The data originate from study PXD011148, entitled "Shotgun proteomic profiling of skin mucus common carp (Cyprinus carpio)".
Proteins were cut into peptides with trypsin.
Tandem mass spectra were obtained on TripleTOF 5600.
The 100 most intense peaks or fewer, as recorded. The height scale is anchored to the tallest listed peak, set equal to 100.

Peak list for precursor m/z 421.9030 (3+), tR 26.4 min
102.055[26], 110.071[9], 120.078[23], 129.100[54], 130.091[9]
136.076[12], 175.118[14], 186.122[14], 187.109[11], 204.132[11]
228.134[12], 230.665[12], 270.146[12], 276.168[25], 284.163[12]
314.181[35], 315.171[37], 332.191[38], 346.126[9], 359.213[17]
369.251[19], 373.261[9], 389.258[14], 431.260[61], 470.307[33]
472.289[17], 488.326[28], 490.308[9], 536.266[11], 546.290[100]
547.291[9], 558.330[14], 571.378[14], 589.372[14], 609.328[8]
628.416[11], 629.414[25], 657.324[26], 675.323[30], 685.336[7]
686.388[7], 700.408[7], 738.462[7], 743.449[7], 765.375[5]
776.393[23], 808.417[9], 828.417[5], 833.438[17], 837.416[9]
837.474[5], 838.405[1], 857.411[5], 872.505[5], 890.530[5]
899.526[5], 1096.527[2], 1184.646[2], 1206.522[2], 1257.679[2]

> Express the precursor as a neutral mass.
The value is 1262.687 Da, the product of (m/z − 1.00728) and 3.

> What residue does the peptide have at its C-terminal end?
That is lysine (K).

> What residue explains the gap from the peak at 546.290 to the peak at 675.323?
A difference of 129.033 is observed; it matches glutamate (E), residue mass 129.043.

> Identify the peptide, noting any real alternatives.
FKLVTEDVQGK (99%)

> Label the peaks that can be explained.
102.055: imm E
120.078: imm F
186.122: y(2)-H2O
187.109: y(2)-NH3
204.132: y(2)
228.134: internal-VQ
276.168: b(2)
314.181: y(3)-H2O
315.171: y(3)-NH3
332.191: y(3)
346.126: internal-TED
389.258: b(3)
431.260: y(4)
470.307: b(4)-H2O
488.326: b(4)
546.290: y(5)
547.291: y(5) M+1
589.372: b(5)
657.324: y(6)-H2O
675.323: y(6)
700.408: b(6)-H2O
776.393: y(7)
833.438: b(7)

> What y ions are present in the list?
y2, y3, y4, y5, y6 and y7.

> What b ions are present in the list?
b2, b3, b4, b5 and b7.

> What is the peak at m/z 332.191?
m/z 332.191 is y(3): the last 3 residues (QGK), charge 1+.

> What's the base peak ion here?
mz=546.290; ion=y(5); description=the last 5 residues (DVQGK), charge 1+